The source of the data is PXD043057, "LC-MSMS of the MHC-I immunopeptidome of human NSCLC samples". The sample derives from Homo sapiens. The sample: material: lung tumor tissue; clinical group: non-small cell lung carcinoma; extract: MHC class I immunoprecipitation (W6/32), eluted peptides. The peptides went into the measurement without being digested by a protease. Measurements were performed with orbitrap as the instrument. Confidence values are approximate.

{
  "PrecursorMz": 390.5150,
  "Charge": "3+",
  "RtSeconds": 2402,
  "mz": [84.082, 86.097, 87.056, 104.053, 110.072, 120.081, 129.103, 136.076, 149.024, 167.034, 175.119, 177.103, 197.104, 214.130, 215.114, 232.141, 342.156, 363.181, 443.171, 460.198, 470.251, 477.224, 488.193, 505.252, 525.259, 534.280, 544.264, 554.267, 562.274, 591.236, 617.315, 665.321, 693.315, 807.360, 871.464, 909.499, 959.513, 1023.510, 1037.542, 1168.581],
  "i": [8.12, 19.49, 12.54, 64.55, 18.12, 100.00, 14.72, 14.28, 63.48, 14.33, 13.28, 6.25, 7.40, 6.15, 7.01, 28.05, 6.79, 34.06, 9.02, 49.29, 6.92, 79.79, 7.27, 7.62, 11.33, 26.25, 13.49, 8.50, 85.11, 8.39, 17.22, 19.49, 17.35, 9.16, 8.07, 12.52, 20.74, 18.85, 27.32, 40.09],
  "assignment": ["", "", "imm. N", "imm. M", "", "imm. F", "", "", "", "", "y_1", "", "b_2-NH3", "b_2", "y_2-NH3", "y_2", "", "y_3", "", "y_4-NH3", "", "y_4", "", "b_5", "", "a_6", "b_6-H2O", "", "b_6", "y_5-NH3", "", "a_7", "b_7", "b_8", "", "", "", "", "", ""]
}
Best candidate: GRFGSGMNMGR (confidence 99%)
Elemental formula: C46H76N18O14S2; Calculated mass: 1168.5230 Da; Mass error: +0.2 ppm; Share of listed intensity explained: 62%; Backbone bonds with an ion: 7 of 10; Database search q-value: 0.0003; Source protein: Heterogeneous nuclear ribonucleoprotein M (HNRNPM, P52272); Protein positions: 361-371; Neutral mass: 1168.523 Da; Order not shown by the fragments: G1-R2, F3-S5